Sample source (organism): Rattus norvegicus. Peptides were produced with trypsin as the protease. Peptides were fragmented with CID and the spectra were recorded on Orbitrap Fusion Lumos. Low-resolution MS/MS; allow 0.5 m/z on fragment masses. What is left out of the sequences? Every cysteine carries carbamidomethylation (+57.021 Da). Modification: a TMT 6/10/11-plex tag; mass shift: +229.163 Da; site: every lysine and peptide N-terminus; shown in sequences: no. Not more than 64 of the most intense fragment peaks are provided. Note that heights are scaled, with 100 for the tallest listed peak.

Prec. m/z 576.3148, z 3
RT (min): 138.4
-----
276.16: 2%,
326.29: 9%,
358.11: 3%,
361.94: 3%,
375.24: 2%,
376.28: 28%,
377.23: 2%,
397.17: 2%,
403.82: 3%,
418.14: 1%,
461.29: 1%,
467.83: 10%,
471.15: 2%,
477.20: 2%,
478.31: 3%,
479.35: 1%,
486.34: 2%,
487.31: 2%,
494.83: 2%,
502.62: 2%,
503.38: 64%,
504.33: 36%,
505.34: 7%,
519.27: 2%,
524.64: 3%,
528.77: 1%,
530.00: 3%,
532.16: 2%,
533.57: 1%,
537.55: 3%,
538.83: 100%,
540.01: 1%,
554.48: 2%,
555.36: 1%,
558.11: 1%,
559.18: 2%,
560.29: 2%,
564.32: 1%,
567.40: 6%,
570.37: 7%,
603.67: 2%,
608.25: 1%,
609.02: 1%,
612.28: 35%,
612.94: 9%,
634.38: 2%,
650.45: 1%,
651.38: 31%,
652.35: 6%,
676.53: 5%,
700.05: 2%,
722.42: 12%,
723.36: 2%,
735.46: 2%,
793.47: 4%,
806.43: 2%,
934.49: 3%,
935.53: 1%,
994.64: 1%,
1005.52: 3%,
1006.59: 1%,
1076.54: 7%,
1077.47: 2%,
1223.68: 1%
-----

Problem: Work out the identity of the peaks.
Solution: 376.28: y1 +K, 504.33: y2 +Q, 651.38: y3 +F, 326.29: y3^2, 722.42: y4 +A, 361.94: y4^2, 793.47: y5 +A, 478.31: b2 +FT, 735.46: b4 +PC, 806.43: b5 +A, 403.82: b5^2, 934.49: b6 +Q, 467.83: b6^2, 1005.52: b7 +A, 503.38: b7^2, 1076.54: b8 +A, 538.83: b8^2, 612.28: b9^2 +F, 530.00: b8-18^2, 570.37: p-18^3, 479.35: b2 M+1, 505.34: y2 M+1, 652.35: y3 M+1, 723.36: y4 M+1, 935.53: b6 M+1, 1006.59: b7 M+1, 1077.47: b8 M+1

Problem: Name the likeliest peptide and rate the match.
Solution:
- FTPCAQAAFQK: 99%

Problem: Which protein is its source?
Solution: Hemoglobin subunit beta-2 (P11517), residues 123 to 133 (other genes whose proteins hold it: 1).

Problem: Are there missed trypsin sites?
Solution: Zero.

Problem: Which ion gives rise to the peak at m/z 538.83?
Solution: For m/z 538.83, the assignment is b8^2: the first 8 residues (FTPCAQAA), charge 2+.